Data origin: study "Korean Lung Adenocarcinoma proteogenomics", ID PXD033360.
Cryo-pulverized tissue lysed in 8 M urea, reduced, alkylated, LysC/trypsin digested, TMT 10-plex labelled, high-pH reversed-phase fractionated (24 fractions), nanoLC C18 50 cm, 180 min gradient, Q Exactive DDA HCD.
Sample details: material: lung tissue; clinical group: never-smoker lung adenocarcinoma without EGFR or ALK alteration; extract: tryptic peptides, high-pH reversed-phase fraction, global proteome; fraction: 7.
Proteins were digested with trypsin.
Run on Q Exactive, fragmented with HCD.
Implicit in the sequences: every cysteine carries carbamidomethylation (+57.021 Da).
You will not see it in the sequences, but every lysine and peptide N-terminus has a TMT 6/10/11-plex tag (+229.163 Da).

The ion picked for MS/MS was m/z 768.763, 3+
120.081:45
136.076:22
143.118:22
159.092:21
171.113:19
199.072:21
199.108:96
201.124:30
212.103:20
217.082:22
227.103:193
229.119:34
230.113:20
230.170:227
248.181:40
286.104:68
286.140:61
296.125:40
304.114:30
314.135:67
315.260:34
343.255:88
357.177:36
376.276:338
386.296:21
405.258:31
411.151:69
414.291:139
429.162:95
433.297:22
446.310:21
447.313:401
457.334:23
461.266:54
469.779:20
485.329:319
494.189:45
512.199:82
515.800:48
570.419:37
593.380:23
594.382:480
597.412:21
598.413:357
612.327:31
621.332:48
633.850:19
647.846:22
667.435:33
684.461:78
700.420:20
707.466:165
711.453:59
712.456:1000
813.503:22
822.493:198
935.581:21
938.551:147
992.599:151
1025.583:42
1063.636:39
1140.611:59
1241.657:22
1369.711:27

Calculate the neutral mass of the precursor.
(m/z − 1.00728) × 3 = 2303.267 Da.

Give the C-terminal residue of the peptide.
Lysine (K)

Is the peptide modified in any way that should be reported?
Yes, it is modified: deamidation on N9.

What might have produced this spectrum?
LAALNPESN[+0.9840]TAGLDIFAK (almost certain)

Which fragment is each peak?
y1 (376.276); y2 (447.313); y3 (594.382); y4 (707.466); y5 (822.493); y6 (935.581); y7 (992.599); y8 (1063.636); b1 (343.255); b2 (414.291); b3 (485.329); b4 (598.413); b5 (712.456); b7 (938.551); b8 (1025.583); b9 (1140.611); b10 (1241.657); b12 (1369.711); a1 (315.260); a2 (386.296); a3 (457.334); a4 (570.419); a5 (684.461); int GL-CO (143.118); int GL (171.113); int ES-H2O (199.072); int PE-CO (199.108); int LD-CO (201.124); int NP (212.103); int ES (217.082); int PE (227.103); int LD (229.119); int TAG (230.113); int SN[+0.9840]T-H2O (286.104); int GLD (286.140); int PES-H2O (296.125); int SN[+0.9840]T (304.114); int PES (314.135); int AGLD (357.177); int PESN[+0.9840] (429.162); Imm-F (120.081); intact tag (230.170)